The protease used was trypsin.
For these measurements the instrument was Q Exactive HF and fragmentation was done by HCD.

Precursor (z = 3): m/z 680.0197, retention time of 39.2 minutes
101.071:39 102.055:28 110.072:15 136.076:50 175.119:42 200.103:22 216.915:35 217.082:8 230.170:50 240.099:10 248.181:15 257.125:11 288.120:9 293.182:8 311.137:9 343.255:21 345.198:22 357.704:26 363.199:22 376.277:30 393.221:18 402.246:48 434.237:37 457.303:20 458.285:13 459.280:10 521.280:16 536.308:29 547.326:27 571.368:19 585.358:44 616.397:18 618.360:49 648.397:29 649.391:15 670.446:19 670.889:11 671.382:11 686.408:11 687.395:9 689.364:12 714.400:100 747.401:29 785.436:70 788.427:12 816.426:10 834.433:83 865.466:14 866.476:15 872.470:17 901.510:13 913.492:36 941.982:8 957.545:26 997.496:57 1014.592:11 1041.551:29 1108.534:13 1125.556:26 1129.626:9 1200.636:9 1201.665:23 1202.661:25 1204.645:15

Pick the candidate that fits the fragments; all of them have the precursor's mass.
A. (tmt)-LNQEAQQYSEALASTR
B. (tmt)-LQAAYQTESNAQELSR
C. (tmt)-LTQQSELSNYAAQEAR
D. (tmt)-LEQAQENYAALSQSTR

(A)
Ion matches (b and y): 16 for A, 2 for B, 2 for C and 4 for D.

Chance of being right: 0.99
Peak annotations: 101.071 [imm. Q], 102.055 [imm. E], 136.076 [imm. Y], 175.119 [y1], 200.103 [int(AQ)], 217.082 [int(SE)], 230.170 [intact tag], 257.125 [int(QQ)], 288.120 [int(SEA)], 343.255 [b1], 363.199 [y3], 434.237 [y4], 457.303 [b2], 547.326 [y5], 585.358 [b3], 618.360 [y6], 686.408 [a4], 714.400 [b4], 747.401 [y7], 785.436 [b5], 816.426 [y8-H2O], 834.433 [y8], 913.492 [b6], 997.496 [y9], 1041.551 [b7], 1108.534 [y10-NH3], 1125.556 [y10]